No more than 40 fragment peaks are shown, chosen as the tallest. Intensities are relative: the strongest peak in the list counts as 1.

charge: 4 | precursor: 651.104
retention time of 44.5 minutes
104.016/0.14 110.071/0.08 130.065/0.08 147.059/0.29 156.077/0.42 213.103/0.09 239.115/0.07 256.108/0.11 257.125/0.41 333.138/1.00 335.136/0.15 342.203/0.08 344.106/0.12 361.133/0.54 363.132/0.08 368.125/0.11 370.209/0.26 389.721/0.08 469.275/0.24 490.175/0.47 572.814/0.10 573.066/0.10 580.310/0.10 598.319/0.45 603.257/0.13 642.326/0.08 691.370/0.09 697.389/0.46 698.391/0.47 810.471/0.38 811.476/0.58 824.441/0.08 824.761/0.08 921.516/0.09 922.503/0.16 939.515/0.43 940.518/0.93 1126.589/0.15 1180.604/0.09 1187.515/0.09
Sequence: IAEVRPDRLICDVLTEGVFGSRR (60%)
Ions assigned: 389.72 (y_7^2); 572.81 (y_20^4); 573.07 (y_20^4 M+1); 691.37 (b_12^2); 824.44 (y_15-NH3^2)

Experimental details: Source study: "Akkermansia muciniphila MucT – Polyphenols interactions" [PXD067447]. The analysed material came from Akkermansia muciniphila ATCC BAA-835. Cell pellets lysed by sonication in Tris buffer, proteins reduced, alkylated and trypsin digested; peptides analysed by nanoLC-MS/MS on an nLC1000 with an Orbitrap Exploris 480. Experimental condition: strain: MucT (ATCC BAA-835); material: cells; medium: basal medium; treatment: vehicle control; time: 21 h. Digestion of the proteins employed trypsin. Tandem mass spectra were obtained on Orbitrap Exploris 480 by means of HCD fragmentation.